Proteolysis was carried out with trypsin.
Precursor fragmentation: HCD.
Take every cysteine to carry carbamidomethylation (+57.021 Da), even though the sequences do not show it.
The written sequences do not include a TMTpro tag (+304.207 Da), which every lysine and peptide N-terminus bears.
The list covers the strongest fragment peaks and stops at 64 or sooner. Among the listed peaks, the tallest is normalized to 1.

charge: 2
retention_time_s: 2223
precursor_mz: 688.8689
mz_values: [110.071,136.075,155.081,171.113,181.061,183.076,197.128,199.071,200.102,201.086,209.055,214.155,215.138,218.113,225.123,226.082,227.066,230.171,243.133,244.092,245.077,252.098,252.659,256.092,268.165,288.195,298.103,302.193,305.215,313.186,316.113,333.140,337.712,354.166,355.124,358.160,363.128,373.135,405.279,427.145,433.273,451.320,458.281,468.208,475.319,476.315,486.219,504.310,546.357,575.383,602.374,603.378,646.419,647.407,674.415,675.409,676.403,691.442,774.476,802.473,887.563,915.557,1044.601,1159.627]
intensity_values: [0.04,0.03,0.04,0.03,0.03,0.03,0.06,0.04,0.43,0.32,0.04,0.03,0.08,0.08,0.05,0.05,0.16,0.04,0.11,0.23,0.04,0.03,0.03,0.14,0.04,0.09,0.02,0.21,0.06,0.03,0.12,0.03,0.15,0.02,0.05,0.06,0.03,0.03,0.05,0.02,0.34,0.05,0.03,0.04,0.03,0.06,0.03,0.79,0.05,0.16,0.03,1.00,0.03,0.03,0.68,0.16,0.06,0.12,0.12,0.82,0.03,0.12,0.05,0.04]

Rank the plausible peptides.
QAVAQLEDQA
Chance of being right: 99%
Other contenders: n/a

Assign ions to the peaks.
218.11 y2 +QA, 333.14 y3 +D, 433.27 b1 +Q, 504.31 b2 +A, 603.38 b3 +V, 674.42 b4 +A, 802.47 b5 +Q, 915.56 b6 +L, 1044.60 b7 +E, 1159.63 b8 +D, 200.10 y2-18, 201.09 y2-17, 316.11 y3-17, 405.28 a1, 476.32 a2, 575.38 a3, 646.42 a4, 774.48 a5, 887.56 a6, 171.11 internal AV, 215.14 internal LE-28, 225.12 internal LE-18, 227.07 internal ED-18, 243.13 internal LE, 244.09 internal DQ, 245.08 internal ED, 313.19 internal AQL, 355.12 internal EDQ-18, 358.16 internal LED, 373.14 internal EDQ, 486.22 internal QLED, 305.22 whole tag

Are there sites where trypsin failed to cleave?
Zero missed sites.

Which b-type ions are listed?
b1, b2, b3, b4, b5, b6, b7 and b8.

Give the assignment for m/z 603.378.
m/z 603.378: b3, the first 3 residues (QAV), charge 1+.